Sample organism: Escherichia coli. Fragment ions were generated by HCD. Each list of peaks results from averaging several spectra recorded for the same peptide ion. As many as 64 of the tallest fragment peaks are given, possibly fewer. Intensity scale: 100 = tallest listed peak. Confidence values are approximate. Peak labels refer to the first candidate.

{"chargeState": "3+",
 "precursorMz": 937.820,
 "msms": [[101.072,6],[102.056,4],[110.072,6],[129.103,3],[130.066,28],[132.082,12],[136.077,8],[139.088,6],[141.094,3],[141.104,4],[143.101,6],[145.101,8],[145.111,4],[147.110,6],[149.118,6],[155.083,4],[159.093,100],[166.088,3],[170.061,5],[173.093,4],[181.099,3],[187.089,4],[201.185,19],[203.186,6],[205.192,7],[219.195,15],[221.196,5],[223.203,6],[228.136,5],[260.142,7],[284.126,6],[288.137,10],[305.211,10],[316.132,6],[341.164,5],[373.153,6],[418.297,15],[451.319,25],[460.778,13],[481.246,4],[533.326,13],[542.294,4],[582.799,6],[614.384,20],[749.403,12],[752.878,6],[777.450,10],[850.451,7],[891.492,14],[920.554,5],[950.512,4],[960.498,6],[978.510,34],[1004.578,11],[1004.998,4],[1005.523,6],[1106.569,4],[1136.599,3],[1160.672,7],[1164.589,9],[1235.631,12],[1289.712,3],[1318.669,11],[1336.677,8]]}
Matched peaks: immonium Q at 101.072 | immonium E at 102.056 | immonium Y at 136.077 | int AT-CO at 145.101 | int AT-H2O at 155.083 | immonium W at 159.093 | int AT at 173.093 | int LN at 228.136 | int TW-CO at 260.142 | int TW at 288.137 | whole tag at 305.211 | int WE at 316.132 | int WEG at 373.153 | b1 at 418.297 | y1 at 451.319 | b2 at 533.326 | y2 at 614.384 | b4 at 749.403 | y3 at 777.450 | b5 at 850.451 | y4 at 891.492 | a6 at 950.512 | b6-H2O at 960.498 | b6 at 978.510 | y5 at 1004.578 | a7 at 1136.599 | y7 at 1160.672 | b7 at 1164.589 | b8 at 1235.631 | y8 at 1289.712 | b9-H2O at 1318.669 | b9 at 1336.677
Candidates:
* [iTRAQ8plex]-IDTDTQWATWEGVLNYYK[iTRAQ8plex] - very strong
Modified residues: an iTRAQ 8-plex tag on the N-terminus and an iTRAQ 8-plex tag on K18; Elemental formula: C116[13C]14H191N29[15N]2O38; Calculated mass: 2810.4377 Da; Explained intensity: 65%; Cleavages seen: 15 of 17; Order taken from the database: T3-D4, G12-V13